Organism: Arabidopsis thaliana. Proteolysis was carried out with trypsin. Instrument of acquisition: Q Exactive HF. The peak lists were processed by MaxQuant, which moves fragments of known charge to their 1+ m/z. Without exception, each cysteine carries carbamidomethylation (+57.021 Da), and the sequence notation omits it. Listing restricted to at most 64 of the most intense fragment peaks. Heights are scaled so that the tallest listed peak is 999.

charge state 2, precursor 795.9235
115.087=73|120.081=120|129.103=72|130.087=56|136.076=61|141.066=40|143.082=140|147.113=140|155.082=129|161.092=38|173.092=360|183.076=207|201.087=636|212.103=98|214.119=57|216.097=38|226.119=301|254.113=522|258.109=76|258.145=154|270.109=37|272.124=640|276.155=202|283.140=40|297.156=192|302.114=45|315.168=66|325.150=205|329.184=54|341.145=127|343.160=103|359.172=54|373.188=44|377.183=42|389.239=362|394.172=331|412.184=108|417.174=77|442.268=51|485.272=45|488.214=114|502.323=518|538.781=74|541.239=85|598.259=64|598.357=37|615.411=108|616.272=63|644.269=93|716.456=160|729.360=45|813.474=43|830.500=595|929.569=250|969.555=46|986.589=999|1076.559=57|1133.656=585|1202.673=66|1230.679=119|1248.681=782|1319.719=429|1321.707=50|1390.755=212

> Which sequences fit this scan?
EAAAS(fo)FGVNTILLEK
Probability: 90%
Alternatives: none in contention

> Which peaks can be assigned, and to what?
115.087 -> AA-CO internal, 120.081 -> imm(F), 129.103 -> y1-H2O, 130.087 -> y1-NH3, 143.082 -> AA internal, 147.113 -> y1, 173.092 -> a2, 183.076 -> b2-H2O, 201.087 -> b2, 214.119 -> VN internal, 216.097 -> NT internal, 254.113 -> b3-H2O, 258.109 -> AAS(fo) internal, 258.145 -> y2-H2O, 272.124 -> b3, 276.155 -> y2, 315.168 -> a4, 325.150 -> b4-H2O, 329.184 -> NTI internal, 343.160 -> b4, 389.239 -> y3, 442.268 -> NTIL internal, 502.323 -> y4, 615.411 -> y5, 644.269 -> b7-H2O, 716.456 -> y6, 813.474 -> y7-NH3, 830.500 -> y7, 929.569 -> y8, 969.555 -> y9-NH3, 986.589 -> y9, 1133.656 -> y10, 1230.679 -> y11-H2O, 1248.681 -> y11, 1319.719 -> y12, 1390.755 -> y13

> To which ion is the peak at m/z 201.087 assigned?
At m/z 201.087 the ion is b2, which denotes the first 2 residues (EA), charge 1+.

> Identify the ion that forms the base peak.
m/z 986.589 is due to y9, that is, the last 9 residues (GVNTILLEK), charge 1+.

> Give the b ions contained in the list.
b2, b3 and b4.